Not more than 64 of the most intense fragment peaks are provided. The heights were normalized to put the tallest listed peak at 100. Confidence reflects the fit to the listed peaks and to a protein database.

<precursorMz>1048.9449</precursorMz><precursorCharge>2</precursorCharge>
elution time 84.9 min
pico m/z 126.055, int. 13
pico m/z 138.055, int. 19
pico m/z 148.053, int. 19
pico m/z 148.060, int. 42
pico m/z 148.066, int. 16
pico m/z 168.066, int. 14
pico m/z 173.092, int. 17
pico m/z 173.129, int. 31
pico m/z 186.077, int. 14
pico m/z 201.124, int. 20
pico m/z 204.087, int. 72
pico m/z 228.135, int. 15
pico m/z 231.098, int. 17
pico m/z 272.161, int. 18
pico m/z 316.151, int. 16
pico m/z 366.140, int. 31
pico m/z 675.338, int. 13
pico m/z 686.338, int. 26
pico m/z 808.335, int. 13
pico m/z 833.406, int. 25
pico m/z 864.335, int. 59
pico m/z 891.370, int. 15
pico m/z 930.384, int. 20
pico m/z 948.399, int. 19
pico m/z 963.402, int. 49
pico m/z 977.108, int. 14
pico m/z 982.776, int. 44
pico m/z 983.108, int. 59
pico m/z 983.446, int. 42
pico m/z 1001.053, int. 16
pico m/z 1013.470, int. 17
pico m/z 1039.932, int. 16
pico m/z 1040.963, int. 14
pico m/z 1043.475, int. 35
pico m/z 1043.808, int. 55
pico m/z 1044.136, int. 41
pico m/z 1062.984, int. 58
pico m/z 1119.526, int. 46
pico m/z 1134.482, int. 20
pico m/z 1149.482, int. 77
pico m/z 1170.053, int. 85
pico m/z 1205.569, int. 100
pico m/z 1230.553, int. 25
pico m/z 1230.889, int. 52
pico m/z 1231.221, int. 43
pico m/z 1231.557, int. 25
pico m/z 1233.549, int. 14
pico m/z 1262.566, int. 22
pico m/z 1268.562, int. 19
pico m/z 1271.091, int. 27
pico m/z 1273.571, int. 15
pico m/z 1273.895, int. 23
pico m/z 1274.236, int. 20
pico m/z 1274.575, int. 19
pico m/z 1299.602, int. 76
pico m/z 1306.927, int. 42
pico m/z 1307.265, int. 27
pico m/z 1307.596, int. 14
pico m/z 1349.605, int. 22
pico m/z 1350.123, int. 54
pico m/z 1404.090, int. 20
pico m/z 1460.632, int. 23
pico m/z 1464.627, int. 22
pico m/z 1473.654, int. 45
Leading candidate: DSIMDADSLWVDTQDDDR [90%]
Mods: none
Elemental formula: C85H129N23O37S
Precursor mass error: +5.3 ppm
Explained intensity: 19%
Bonds covered: 7 of 17
Measured neutral mass: 2095.875 Da
Stretches of unproven order: D1-I3, M4-A6, D12-R18
Assigned peaks: 864.335 = y7; 963.402 = y8; 1149.482 = y9; 1262.566 = y10; 1349.605 = y11; 1464.627 = y12; 891.370 = y15++; 316.151 = b3; 948.399 = b9; 1134.482 = b10; 1233.549 = b11; 930.384 = b9-H2O; 1039.932 = precursor-H2O++

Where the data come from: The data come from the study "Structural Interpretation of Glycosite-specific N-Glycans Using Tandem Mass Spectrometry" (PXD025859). Experimental condition: organism: Mus musculus; material: brain; treatment: sialidase. Digestion protease: trypsin. Instrument = Orbitrap Fusion Lumos; fragmentation = HCD.